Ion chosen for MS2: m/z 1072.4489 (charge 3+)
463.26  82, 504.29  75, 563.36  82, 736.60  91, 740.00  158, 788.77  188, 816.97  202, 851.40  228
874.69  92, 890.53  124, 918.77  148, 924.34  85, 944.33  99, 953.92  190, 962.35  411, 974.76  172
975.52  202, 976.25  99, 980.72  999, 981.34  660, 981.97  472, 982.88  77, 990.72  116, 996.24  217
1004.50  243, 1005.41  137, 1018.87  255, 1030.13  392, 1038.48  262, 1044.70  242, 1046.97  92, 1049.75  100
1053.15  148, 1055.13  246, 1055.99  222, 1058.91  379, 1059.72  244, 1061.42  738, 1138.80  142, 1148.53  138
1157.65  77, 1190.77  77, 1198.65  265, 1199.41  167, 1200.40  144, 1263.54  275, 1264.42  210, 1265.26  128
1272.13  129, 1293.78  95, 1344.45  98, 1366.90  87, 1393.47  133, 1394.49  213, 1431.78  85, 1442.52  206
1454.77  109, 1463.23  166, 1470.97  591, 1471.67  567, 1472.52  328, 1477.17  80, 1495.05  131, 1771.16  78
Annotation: -
Interpretation: none found

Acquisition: The sample was sourced from Mus musculus. Experimental condition: strain: 4T1; material: extracellular vesicles; treatment: paclitaxel; time: 72 h; medium: EV-depleted medium with 5% FBS. For these measurements the instrument was LTQ Orbitrap Elite. MS2 resolution: low (0.5 m/z tolerance).